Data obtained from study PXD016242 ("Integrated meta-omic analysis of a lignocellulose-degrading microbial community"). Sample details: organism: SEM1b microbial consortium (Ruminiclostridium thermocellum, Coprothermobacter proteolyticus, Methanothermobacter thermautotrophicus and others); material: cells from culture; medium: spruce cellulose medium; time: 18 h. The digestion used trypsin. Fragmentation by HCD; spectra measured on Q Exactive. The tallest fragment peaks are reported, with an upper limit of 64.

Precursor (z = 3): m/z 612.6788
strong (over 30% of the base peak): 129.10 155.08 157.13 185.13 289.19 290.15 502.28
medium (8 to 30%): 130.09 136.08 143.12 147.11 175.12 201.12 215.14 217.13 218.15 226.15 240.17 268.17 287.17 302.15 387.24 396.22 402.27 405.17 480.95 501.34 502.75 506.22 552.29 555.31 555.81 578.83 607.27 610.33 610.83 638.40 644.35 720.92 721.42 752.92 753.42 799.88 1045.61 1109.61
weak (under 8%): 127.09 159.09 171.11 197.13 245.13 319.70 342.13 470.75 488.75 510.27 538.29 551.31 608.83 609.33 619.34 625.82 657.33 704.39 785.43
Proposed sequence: AIFPGIQGGPLM(ox)HVIAAK
Estimated probability: 0.99
Bond coverage: 12 of 17 | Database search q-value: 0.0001 | Measured neutral mass: 1835.015 Da | Order not fixed by the main ion series: A1-I2, G5-I6, G8-L11
Fragment assignments: a_2 (157.13); b_2 (185.13); y_1-H2O (129.10); y_3 (289.19); y_15³⁺ (502.28); y_1 (147.11); y_4 (402.27); y_15²⁺+i (753.42); y_15²⁺ (752.92); PGI internal (268.17); y_2 (218.15); y_15-CH4SO²⁺+i (721.42); y_15-CH4SO²⁺ (720.92); y_6 (638.40); y_12-NH3²⁺ (610.83); PGIQ internal (396.22); y_1-NH3 (130.09); y_11 (1109.61); y_11-CH4SO (1045.61); FPG internal (302.15); y_5 (501.34); y_11²⁺+i (555.81); y_11²⁺ (555.31); y_2-NH3 (201.12); y_16³⁺ (551.31); PGIQGG internal (510.27); y_14²⁺ (704.39); y_12²⁺ (619.34); y_7 (785.43); y_6²⁺ (319.70)